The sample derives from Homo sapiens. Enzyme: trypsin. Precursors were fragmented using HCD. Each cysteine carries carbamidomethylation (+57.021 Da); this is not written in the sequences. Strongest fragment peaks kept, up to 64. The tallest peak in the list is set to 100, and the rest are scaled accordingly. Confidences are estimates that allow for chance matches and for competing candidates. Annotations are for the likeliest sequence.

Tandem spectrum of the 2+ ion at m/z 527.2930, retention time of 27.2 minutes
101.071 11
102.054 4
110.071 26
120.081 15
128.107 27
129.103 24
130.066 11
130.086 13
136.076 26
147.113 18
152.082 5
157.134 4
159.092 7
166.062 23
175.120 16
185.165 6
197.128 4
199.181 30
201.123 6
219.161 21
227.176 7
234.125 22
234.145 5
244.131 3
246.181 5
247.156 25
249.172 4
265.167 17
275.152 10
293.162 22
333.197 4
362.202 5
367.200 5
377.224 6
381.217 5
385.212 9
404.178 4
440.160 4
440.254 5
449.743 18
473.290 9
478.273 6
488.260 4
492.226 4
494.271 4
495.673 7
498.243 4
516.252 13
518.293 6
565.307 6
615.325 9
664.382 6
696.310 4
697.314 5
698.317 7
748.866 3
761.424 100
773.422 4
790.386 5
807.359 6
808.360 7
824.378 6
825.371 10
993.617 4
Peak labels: y1 at 147.113, y2 at 246.181, y3 at 377.224, y4 at 478.273, y5 at 565.307, y6 at 664.382, y7 at 761.424, y7^2+ at 381.217, y8^2+ at 449.743, b2 at 293.162, y1-18 at 129.103, y1-17 at 130.086, b2-18 at 275.152, b7-18 at 790.386, a1 at 128.107, a2 at 265.167, precursor-18^2+ at 518.293, PV internal at 197.128, PVST internal at 385.212, PVSTM internal at 516.252, immonium H at 110.071
First choice: [+42.0106]-IHPVSTMVK
Confidence: confident, 99%
Monoisotopic mass: 1052.5689 Da; Precursor mass error: +2.5 ppm; Share of listed intensity explained: 48%; Cleavages seen: 8 of 8; From protein: L-lactate dehydrogenase B chain (LDHB, P07195); Residues: 271-279; Taxon: Homo sapiens; Precursor neutral mass: 1052.571 Da